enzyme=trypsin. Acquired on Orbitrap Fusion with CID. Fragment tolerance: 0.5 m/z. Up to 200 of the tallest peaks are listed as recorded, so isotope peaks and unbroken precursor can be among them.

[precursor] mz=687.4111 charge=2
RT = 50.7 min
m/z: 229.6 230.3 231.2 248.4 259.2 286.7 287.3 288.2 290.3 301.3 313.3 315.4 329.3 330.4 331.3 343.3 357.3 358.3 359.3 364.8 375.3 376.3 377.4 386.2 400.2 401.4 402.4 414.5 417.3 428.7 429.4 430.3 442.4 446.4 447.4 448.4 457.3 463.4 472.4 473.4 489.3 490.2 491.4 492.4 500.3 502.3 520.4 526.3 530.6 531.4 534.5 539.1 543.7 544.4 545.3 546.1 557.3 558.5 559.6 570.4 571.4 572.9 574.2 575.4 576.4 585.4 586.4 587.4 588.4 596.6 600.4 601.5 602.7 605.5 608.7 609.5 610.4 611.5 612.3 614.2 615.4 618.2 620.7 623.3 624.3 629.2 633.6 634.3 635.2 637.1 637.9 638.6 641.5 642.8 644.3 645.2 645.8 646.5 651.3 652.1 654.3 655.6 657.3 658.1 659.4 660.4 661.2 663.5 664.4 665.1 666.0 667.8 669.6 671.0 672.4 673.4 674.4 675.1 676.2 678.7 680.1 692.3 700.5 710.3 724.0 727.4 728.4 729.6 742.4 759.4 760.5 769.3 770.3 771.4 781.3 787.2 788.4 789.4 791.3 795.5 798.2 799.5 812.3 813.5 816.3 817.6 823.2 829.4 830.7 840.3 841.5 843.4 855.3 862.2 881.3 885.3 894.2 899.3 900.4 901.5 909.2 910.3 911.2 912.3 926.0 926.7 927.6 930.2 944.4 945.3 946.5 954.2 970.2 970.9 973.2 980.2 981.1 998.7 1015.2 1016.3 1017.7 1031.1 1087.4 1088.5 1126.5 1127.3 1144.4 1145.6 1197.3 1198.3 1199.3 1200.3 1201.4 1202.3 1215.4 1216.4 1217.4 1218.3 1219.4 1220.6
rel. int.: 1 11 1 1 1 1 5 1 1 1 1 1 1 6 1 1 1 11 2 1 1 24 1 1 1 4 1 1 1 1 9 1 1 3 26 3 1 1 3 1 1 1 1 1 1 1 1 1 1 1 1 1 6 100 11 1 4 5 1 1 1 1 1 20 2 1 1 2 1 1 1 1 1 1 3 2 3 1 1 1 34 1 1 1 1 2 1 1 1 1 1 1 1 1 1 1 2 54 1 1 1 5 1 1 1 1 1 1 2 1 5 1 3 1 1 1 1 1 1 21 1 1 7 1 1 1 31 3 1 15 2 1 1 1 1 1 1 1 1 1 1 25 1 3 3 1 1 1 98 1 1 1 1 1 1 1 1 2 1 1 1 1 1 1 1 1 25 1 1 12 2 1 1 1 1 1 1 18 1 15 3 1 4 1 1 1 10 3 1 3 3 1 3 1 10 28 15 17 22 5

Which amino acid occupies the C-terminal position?
K, that is, lysine.

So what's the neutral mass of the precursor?
Neutral mass: 1372.808 Da; formula: (m/z − 1.00728) × 2.

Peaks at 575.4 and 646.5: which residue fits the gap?
The observed gap, 71.1, agrees with the residue mass of alanine (A), 71.0.

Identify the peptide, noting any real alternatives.
(tmt)-GAADAIAQAK(tmt)
Confidence in the match: confident, 99%

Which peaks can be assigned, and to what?
287.3 = b1 | 330.4 = a2 | 358.3 = b2 | 359.3 = b2 13C | 376.3 = y1 | 377.4 = y1 13C | 401.4 = a3 | 429.4 = b3 | 430.3 = b3 13C | 447.4 = y2 | 448.4 = y2 13C | 544.4 = b4 | 545.3 = b4 13C | 557.3 = y3-H2O | 558.5 = y3-NH3 | 559.6 = y3-NH3 13C | 575.4 = y3 | 576.4 = y3 13C | 587.4 = a5 | 615.4 = b5 | 646.5 = y4 | 678.7 = prec-H2O^2 | 700.5 = a6 | 728.4 = b6 | 729.6 = b6 13C | 799.5 = b7 | 830.7 = y6 | 927.6 = b8 | 998.7 = b9 or y8-H2O